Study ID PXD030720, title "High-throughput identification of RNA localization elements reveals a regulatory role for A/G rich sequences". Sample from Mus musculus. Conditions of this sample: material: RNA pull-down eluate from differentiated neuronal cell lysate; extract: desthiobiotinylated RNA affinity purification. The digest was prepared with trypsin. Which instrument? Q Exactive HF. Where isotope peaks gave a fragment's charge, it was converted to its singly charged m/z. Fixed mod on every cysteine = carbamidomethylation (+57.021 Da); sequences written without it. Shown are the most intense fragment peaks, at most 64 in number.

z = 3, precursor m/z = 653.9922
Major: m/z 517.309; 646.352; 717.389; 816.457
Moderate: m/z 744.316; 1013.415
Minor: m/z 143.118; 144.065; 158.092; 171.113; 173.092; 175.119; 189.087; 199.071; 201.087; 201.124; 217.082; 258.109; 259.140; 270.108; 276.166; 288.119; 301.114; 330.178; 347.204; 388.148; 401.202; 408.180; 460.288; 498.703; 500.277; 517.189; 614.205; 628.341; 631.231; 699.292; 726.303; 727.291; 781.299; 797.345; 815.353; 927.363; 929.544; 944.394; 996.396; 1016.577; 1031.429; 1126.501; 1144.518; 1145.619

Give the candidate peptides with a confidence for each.
  DTNGENIAESLVAEGLATR	0.99

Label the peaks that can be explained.
y1 at 175.119, y2 at 276.166, y3 at 347.204, y4 at 460.288, y5 at 517.309, y6 at 646.352, y7 at 717.389, y8 at 816.457, y9 at 929.544, y10 at 1016.577, y11 at 1145.619, b2 at 217.082, b4 at 388.148, b5 at 517.189, b6 at 631.231, b7 at 744.316, b8 at 815.353, b9 at 944.394, b10 at 1031.429, b11 at 1144.518, y1-NH3 at 158.092, y2-NH3 at 259.140, y3-NH3 at 330.178, y6-H2O at 628.341, b2-H2O at 199.071, b6-NH3 at 614.205, b7-H2O at 726.303, b7-NH3 at 727.291, b8-H2O at 797.345, b9-NH3 at 927.363, b10-H2O at 1013.415, b11-H2O at 1126.501, a2 at 189.087, internal-VA-CO at 143.118, internal-VA at 171.113, internal-AT at 173.092, internal-AE at 201.087, internal-SL at 201.124, internal-AEG at 258.109, internal-AES-H2O at 270.108, internal-AES at 288.119, internal-NGE at 301.114, internal-IAES at 401.202

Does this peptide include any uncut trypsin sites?
The peptide contains none.

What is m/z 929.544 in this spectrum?
The annotation at m/z 929.544 is y9, which stands for the last 9 residues (LVAEGLATR), charge 1+.